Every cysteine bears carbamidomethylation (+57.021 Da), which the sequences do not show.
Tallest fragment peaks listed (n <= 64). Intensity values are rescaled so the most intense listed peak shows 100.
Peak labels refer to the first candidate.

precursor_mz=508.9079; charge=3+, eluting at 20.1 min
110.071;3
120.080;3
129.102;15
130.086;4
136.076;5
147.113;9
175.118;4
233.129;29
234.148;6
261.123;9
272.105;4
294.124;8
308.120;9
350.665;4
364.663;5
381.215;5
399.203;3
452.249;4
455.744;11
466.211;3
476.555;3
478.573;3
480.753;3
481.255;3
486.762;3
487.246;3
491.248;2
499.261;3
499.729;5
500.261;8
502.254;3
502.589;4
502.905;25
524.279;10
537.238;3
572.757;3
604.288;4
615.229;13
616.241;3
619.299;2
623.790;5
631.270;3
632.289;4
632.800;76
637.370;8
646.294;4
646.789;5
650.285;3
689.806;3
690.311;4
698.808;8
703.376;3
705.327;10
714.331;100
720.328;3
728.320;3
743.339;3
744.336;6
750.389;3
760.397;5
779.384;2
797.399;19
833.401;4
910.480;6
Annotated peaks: {"147.113": "y1 +K", "234.148": "y2 +S", "381.215": "y3 +F", "452.249": "y4 +A", "637.370": "y6 +GK", "797.399": "y7 +C", "399.203": "y7++", "910.480": "y8 +L", "455.744": "y8++", "524.279": "y9++ +H", "604.288": "y10++ +C", "632.800": "y11++ +G", "714.331": "y12++ +Y", "476.555": "y12+++", "261.123": "b2 +PY", "615.229": "b5 +GCH", "308.120": "b5++", "728.320": "b6 +L", "364.663": "b6++", "537.238": "b9++ +CGK", "572.757": "b10++ +A", "646.294": "b11++ +F", "689.806": "b12++ +S", "129.102": "y1-H2O", "130.086": "y1-NH3", "779.384": "y7-H2O", "623.790": "y11-H2O++", "705.327": "y12-H2O++", "233.129": "a2", "502.905": "precursor-H2O+++", "110.071": "immonium H", "120.080": "immonium F", "136.076": "immonium Y", "690.311": "b12++ M+1"}
Call: PYGCHLCGKAFSK (firm)
Mods: only the fixed ones
Calculated monoisotopic mass: 1523.7013 Da
Error: +0.3 ppm
Share of listed intensity explained: 78%
Backbone bonds with an ion: 11 of 12
Order not shown by the fragments: G8-K9

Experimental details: Recorded for this sample: run type: standard. MS2 fragmentation method: HCD. Source: synthetic peptides.